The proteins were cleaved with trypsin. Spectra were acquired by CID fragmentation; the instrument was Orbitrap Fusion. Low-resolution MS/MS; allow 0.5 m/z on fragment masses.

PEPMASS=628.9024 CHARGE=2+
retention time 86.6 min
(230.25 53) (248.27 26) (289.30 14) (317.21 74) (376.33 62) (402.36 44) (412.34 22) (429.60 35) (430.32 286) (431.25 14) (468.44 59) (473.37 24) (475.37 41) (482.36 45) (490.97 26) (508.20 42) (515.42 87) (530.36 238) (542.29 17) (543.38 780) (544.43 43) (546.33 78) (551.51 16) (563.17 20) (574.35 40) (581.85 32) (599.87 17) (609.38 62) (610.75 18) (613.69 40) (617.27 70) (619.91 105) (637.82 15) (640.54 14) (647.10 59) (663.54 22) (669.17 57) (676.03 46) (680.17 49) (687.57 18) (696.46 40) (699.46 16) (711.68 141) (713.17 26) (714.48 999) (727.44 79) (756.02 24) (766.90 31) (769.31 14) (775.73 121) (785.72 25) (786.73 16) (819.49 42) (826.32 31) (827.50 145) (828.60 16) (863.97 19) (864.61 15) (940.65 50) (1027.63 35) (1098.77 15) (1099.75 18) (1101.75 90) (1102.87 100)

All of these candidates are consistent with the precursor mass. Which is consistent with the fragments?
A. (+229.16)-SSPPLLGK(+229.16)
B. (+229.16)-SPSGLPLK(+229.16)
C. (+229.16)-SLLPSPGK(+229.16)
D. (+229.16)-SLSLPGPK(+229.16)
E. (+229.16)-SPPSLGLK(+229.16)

Choice C, (+229.16)-SLLPSPGK(+229.16). The counts of b and y ions that match are 5 for A, 4 for B, 11 for C, 8 for D and 5 for E.

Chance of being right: 0.99
Peak labels: b1 = 317.21, y1 = 376.33, a2 = 402.36, b2-H2O = 412.34, b2 = 430.32, b2 iso1 = 431.25, a3 = 515.42, y3 = 530.36, b3 = 543.38, b3 iso1 = 544.43, precursor-H2O++ = 619.91, y5-H2O = 696.46, y5 = 714.48, b5 = 727.44, y6 = 827.50, y6 iso1 = 828.60, y7 = 940.65